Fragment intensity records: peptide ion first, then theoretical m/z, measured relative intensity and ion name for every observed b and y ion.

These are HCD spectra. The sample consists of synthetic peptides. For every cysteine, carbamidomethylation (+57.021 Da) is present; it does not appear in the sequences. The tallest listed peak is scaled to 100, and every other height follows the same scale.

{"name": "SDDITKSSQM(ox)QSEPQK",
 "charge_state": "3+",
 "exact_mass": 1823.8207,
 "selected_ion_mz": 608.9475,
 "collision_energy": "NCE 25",
 "ions": [[697.833, 100, "y12²⁺"], [811.888, 78, "y14²⁺"], [318.093, 37, "b3"], [754.375, 29, "y13²⁺"], [203.066, 28, "b2"], [588.299, 16, "y5"], [869.402, 14, "y15²⁺"], [647.309, 14, "y11²⁺"], [372.224, 11, "y3"], [432.200, 8, "y7²⁺"], [716.357, 8, "y6"], [147.113, 7, "y1"], [431.177, 6, "b4"]]}

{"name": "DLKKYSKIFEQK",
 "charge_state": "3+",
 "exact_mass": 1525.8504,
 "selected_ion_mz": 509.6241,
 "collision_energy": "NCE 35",
 "ions": [[551.282, 100, "y4"], [649.877, 55, "y10²⁺"], [664.366, 52, "y5"], [147.113, 50, "y1"], [585.830, 50, "y9²⁺"], [275.171, 40, "y2"], [432.253, 40, "b7²⁺"], [488.795, 28, "b8²⁺"], [404.214, 18, "y3"], [626.850, 18, "b10²⁺"], [229.118, 16, "b2"], [1042.557, 14, "y8"], [879.493, 14, "y7"], [521.782, 13, "y8²⁺"], [648.372, 13, "b5"], [735.404, 9, "b6"], [863.499, 9, "b7"], [485.308, 8, "b4"], [690.880, 7, "b11²⁺"], [562.329, 7, "b9²⁺"], [792.461, 7, "y6"], [440.250, 7, "y7²⁺"], [396.734, 6, "y6²⁺"], [332.687, 6, "y5²⁺"], [276.145, 6, "y4²⁺"], [357.213, 5, "b3"], [1170.652, 3, "y9"], [706.419, 3, "y11²⁺"], [368.205, 2, "b6²⁺"], [976.583, 2, "b8"]]}

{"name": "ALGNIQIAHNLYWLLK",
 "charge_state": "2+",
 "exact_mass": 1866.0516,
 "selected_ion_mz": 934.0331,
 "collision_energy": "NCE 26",
 "ions": [[1157.647, 100, "y9"], [841.972, 92, "y14²⁺"], [1270.731, 90, "y10"], [356.193, 85, "b4"], [747.896, 84, "b13²⁺"], [260.197, 71, "y2"], [1086.609, 41, "y8"], [949.551, 39, "y7"], [1308.706, 37, "b12"], [1398.789, 36, "y11"], [1145.643, 35, "b11"], [1607.869, 34, "b14"], [373.281, 32, "y3"], [559.360, 28, "y4"], [147.113, 27, "y1"], [242.150, 25, "b3"], [710.420, 22, "b7"]]}

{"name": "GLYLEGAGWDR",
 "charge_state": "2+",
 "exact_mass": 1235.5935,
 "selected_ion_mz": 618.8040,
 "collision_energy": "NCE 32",
 "ions": [[790.348, 100, "y7"], [661.305, 95, "y6"], [903.432, 56, "y8"], [334.176, 46, "b3"], [533.247, 24, "y4"], [1066.495, 19, "y9"], [175.119, 17, "y1"], [604.284, 12, "y5"], [171.113, 8, "b2"], [290.146, 5, "y2"], [476.225, 4, "y3"], [447.260, 3, "b4"], [576.303, 1, "b5"], [452.220, 1, "y8²⁺"], [533.751, 1, "y9²⁺"], [633.324, 1, "b6"], [704.361, 1, "b7"]]}

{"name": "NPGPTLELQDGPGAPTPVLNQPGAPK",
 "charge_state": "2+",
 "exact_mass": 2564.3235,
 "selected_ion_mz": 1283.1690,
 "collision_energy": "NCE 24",
 "ions": [[1218.684, 100, "y12"], [469.277, 95, "y5"], [1226.148, 83, "y25²⁺"], [1177.621, 68, "y24²⁺"], [1065.521, 60, "b10"], [1500.817, 58, "y16"], [1347.654, 43, "b14"], [244.166, 38, "y2"], [1020.584, 36, "y10"], [1443.795, 25, "y15"], [824.462, 24, "y8"], [711.378, 21, "y7"], [1615.844, 19, "y17"], [822.436, 18, "b8"], [580.309, 17, "b6"], [709.352, 17, "b7"], [1122.543, 16, "b11"], [1149.110, 16, "y23²⁺"], [597.336, 15, "y6"], [950.494, 14, "b9"], [1743.902, 13, "y18"], [1545.754, 10, "b16"], [1289.721, 10, "y13"], [1856.986, 9, "y19"], [315.203, 7, "y3"], [1986.029, 7, "y20"], [1276.617, 5, "b13"], [467.225, 5, "b5"], [1741.875, 4, "b18"], [1969.003, 4, "b20"], [1854.960, 4, "b19"], [372.224, 4, "y4"], [212.103, 4, "b2"], [1346.743, 3, "y14"], [1121.631, 2, "y11"], [1050.060, 2, "y21²⁺"], [269.124, 1, "b3"], [928.997, 1, "y19²⁺"], [147.113, 1, "y1"], [366.177, 1, "b4"]]}

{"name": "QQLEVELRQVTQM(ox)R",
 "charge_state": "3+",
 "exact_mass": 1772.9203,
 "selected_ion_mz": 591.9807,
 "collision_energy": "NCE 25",
 "ions": [[702.867, 100, "y11²⁺"], [638.346, 97, "y10²⁺"], [759.409, 92, "y12²⁺"], [588.811, 78, "y9²⁺"], [524.290, 29, "y8²⁺"], [551.261, 15, "y4"], [467.748, 11, "y7²⁺"], [257.124, 11, "b2"], [823.438, 8, "y13²⁺"], [778.388, 2, "y6"], [650.329, 2, "y5"], [450.213, 2, "y3"], [276.134, 1, "y4²⁺"]]}

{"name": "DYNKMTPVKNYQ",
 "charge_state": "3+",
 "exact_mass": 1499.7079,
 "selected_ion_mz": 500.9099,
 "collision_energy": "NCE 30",
 "ions": [[554.795, 100, "y9²⁺"], [147.076, 88, "y1"], [374.703, 55, "y6²⁺"], [748.399, 53, "y6"], [693.348, 39, "y11²⁺"], [552.278, 34, "y4"], [521.235, 25, "b4"], [651.346, 20, "y5"], [652.276, 19, "b5"], [753.324, 19, "b6"], [279.098, 17, "b2"], [377.165, 8, "b6²⁺"], [393.140, 7, "b3"], [104.051, 7, "immonium M"], [849.446, 6, "y7"], [310.140, 6, "y2"], [677.827, 5, "b11²⁺"], [424.183, 3, "y3"], [596.295, 3, "b10²⁺"], [261.121, 3, "b4²⁺"]]}